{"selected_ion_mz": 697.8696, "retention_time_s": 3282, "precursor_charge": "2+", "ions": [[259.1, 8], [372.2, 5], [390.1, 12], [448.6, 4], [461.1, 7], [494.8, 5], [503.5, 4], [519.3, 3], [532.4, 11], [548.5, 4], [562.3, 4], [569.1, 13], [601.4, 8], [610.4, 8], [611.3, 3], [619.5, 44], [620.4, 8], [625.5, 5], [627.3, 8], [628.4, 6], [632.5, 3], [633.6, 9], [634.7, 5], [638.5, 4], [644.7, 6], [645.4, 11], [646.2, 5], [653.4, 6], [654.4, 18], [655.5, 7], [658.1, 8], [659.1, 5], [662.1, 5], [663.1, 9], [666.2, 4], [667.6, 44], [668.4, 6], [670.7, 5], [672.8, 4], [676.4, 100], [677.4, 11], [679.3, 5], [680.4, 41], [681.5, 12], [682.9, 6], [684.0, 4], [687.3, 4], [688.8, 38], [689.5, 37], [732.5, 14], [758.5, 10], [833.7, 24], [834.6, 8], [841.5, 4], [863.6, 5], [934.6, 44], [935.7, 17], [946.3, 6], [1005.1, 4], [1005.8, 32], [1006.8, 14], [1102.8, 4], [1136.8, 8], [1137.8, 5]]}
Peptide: (+43.01)-NTMATTLSGTVKK (confidence 80%); none of these (confidence 20%)
Fragment assignments: 259.1 = b2, 372.2 = b3-18, 390.1 = b3, 461.1 = b4, 503.5 = y10^2, 532.4 = y5, 562.3 = b5, 569.1 = y11^2, 601.4 = y6-18, 610.4 = y12-18^2, 619.5 = y6, 620.4 = y6 13C, 645.4 = b6-18, 663.1 = b6, 688.8 = precursor-18^2, 732.5 = y7, 758.5 = b7-18, 833.7 = y8, 834.6 = y8 13C, 863.6 = b8, 934.6 = y9, 935.7 = y9 13C, 1005.8 = y10, 1006.8 = y10 13C, 1136.8 = y11, 1137.8 = y11 13C

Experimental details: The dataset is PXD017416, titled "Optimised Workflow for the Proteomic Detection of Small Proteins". This one is from Bacillus subtilis subsp. subtilis str. 168. Enzyme used for proteolysis: trypsin. Frag. method: CID. Low-resolution MS/MS; allow 0.5 m/z on fragment masses.